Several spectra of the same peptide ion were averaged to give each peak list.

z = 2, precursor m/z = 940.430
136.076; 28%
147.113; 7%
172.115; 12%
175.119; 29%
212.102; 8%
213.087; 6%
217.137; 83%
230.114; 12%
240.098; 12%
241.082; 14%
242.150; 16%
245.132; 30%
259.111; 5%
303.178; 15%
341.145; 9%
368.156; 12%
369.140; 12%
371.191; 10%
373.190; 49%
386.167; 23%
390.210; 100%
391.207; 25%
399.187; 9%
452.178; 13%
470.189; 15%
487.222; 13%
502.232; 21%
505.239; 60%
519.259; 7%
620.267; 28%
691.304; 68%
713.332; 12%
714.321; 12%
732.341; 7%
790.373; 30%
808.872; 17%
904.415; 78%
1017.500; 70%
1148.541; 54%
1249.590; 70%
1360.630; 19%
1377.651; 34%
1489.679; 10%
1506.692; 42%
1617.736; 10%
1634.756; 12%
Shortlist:
1) MIQEQ(+0.98)TMLNVADN(+0.98)SGAR | fair, 75%
2) MIQ(+0.98)EQTMLNVADN(+0.98)SGAR | speculative, 20%
The fragments leave the site open.
Source protein: Large ribosomal subunit protein uL14 (rplN, P0ADY3); Protein's organism: Escherichia coli
What each peak is for the first candidate: 175.119 -> y1, 217.137 -> a2, 242.150 -> int IQ, 245.132 -> b2, 303.178 -> y3, 371.191 -> int IQE, 373.190 -> b3, 390.210 -> y4, 391.207 -> y4 13C, 487.222 -> y5-H2O, 502.232 -> b4, 505.239 -> y5, 620.267 -> y6, 691.304 -> y7, 714.321 -> b6-H2O, 790.373 -> y8, 904.415 -> y9, 1017.500 -> y10, 1148.541 -> y11, 1249.590 -> y12, 1360.630 -> y13-H2O, 1489.679 -> y14-H2O

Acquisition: The specimen is from Escherichia coli. Precursor fragmentation: HCD.